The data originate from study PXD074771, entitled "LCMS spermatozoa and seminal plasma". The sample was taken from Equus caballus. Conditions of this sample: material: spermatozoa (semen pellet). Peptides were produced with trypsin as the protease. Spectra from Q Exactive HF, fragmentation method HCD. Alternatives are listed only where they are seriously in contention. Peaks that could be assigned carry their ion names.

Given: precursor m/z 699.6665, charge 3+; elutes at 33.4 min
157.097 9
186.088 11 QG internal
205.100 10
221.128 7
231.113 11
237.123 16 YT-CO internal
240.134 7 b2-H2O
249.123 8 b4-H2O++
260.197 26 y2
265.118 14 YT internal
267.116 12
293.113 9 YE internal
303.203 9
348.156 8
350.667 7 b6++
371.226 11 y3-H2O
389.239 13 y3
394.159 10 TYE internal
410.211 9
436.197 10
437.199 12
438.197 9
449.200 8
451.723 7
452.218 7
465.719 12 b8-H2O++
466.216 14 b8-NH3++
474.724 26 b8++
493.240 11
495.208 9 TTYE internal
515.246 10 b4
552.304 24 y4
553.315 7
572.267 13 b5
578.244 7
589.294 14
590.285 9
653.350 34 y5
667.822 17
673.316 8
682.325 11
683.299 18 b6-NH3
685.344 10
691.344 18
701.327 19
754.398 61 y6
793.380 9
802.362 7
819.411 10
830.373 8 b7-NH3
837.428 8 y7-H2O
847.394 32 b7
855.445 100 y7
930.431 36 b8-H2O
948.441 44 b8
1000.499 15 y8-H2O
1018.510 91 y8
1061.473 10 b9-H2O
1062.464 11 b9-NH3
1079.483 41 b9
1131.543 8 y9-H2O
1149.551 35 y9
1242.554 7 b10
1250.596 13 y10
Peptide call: KEEQGQFTMYTTTYELK
Posterior probability: 0.99
Other possibilities: none found
Mods: none
Theoretical neutral mass: 2095.9772 Da
Mass error: +0.2 ppm
Source protein: Lipocalin 2 (LCN2, A0A9L0SLH9)
Organism: Equus caballus